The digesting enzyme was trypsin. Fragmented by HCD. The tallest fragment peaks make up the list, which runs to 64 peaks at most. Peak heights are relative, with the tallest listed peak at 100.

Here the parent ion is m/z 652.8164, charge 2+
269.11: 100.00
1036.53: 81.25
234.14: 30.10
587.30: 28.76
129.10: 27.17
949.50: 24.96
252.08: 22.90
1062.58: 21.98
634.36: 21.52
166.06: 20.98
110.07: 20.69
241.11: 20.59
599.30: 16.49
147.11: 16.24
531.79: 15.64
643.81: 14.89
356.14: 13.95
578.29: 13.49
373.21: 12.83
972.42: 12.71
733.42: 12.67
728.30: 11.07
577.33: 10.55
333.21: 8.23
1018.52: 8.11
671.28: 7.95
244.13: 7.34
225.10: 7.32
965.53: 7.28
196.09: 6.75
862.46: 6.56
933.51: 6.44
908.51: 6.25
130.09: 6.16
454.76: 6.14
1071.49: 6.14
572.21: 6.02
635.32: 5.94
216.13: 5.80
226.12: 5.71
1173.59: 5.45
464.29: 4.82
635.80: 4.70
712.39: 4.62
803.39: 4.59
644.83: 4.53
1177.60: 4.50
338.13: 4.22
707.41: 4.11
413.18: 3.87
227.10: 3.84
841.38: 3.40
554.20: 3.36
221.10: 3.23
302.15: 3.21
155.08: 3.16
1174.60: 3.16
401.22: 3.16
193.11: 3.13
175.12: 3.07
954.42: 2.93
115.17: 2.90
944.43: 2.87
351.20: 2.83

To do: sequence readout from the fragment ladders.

Precursor m/z = 652.8164, charge = 2+, neutral mass = 1303.618 Da.

y ions read from the C-terminal end; the starting point is water plus a proton (19.018):
y1 147.11: +128.09 = K
y2 234.14: +87.03 = S
y3 333.21: +99.07 = V
y5 577.33: +244.12 = a gap that could be F + P, or L/I + M
y6 634.36: +57.03 = G
y7 733.42: +99.06 = V
y8 862.46: +129.04 = E
y9 949.50: +87.04 = S
y10 1036.53: +87.03 = S
y11 1173.59: +137.06 = H
Between the last y ion and the whole peptide (MH+): 131.04 = M

b series | from N-terminus | start H+ (1.007):
b2 269.11: +268.10 = a gap that could be H + M
b3 356.14: +87.03 = S
b5 572.21: +216.07 = a gap that could be D + T, or E + S
b6 671.28: +99.07 = V
b7 728.30: +57.02 = G
b9 972.42: +244.12 = a gap that could be F + P, or L/I + M
b10 1071.49: +99.07 = V
Spacing between the final b ion and MH+ minus water: 215.12 = a gap that could be K + S

From these steps alone: MHSSEVG[244.12 Da]VSK.

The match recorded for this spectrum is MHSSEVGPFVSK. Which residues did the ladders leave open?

The gap of 244.12 is PF, calculated 244.121.
The whole peptide comes to 1303.623 Da, against 1303.618 measured.

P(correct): 99%
Matched peaks: {"110.07": "immonium H", "129.10": "y1-H2O", "130.09": "y1-NH3", "147.11": "y1", "155.08": "int GP", "216.13": "y2-H2O", "225.10": "int HS", "234.14": "y2", "241.11": "a2", "269.11": "b2", "302.15": "int GPF", "333.21": "y3", "338.13": "b3-H2O", "356.14": "b3", "401.22": "int VGPF", "413.18": "b8²⁺", "554.20": "b5-H2O", "572.21": "b5", "577.33": "y5", "578.29": "y11-H2O²⁺", "587.30": "y11²⁺", "634.36": "y6", "643.81": "precursor-H2O²⁺", "671.28": "b6", "728.30": "b7", "733.42": "y7", "862.46": "y8", "944.43": "a9", "949.50": "y9", "954.42": "b9-H2O", "972.42": "b9", "1018.52": "y10-H2O", "1036.53": "y10", "1071.49": "b10", "1173.59": "y11"}
Probably mixed in: KDPGPVIPEPEK, 2+, precursor 653.36. Ions: b2 244.13, y3 373.21, y5 599.30, b7 707.41, y8 908.51, b9 933.51, y9 965.53, y10 1062.58